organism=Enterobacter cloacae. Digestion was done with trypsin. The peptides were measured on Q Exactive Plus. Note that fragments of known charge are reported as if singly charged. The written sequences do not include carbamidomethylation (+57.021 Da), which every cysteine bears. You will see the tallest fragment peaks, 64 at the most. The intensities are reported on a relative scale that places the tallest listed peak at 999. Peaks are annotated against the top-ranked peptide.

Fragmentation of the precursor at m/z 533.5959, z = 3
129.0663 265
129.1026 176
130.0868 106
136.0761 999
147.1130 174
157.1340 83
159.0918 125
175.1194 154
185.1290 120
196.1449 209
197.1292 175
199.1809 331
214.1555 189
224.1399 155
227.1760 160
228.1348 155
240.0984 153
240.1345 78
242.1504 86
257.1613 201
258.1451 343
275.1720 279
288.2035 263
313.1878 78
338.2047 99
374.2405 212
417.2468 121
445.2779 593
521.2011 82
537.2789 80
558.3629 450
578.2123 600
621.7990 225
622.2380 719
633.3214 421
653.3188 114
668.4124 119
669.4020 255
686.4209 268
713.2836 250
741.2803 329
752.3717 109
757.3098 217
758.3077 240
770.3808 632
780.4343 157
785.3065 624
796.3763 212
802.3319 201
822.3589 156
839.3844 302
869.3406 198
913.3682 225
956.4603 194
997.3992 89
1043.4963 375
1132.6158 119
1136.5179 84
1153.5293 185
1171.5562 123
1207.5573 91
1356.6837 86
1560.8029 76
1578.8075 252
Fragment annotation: 129.10 = y1-H2O, 130.09 = y1-NH3, 136.08 = Y immonium, 147.11 = y1, 228.13 = b2, 257.16 = y2-H2O, 258.15 = y2-NH3, 275.17 = y2, 313.19 = int. QLA, 374.24 = y3, 445.28 = y4, 558.36 = y5, 622.24 = b6, 686.42 = y6, 757.31 = a7, 785.31 = b7, 913.37 = b8
Candidate peptides:
- LNTPDGYQQLAVQK with an aluminium ion in place of three protons (+23.958 Da); the site is not settled [0.90]
Neutral mass: 1597.766 Da